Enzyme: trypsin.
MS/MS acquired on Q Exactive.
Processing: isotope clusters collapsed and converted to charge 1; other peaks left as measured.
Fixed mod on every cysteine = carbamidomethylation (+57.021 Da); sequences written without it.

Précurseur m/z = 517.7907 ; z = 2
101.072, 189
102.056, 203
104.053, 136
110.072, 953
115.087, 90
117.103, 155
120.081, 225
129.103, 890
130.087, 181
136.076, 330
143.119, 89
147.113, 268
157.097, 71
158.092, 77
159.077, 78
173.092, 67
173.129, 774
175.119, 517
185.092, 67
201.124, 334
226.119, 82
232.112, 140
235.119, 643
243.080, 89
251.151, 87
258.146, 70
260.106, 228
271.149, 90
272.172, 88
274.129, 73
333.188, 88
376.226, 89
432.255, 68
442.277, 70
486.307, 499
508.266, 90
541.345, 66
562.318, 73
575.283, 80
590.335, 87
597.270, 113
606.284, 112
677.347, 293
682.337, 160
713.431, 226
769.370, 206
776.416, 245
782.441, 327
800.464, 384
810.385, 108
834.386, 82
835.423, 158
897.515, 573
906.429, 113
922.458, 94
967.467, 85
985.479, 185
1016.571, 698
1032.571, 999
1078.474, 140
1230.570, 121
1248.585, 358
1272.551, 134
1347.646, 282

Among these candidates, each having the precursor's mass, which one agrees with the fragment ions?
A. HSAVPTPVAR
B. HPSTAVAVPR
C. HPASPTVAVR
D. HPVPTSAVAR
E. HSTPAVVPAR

(B)
b and y ions matched to peaks: 3 for A, 8 for B, 4 for C, 4 for D and 4 for E.

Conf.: 99%
Peak annotations: imm. H (110.072), y1-NH3 (158.092), y1 (175.119), b2 (235.119), y2 (272.172), y4 (442.277), y5 (541.345), y7 (713.431), y8 (800.464), y9 (897.515)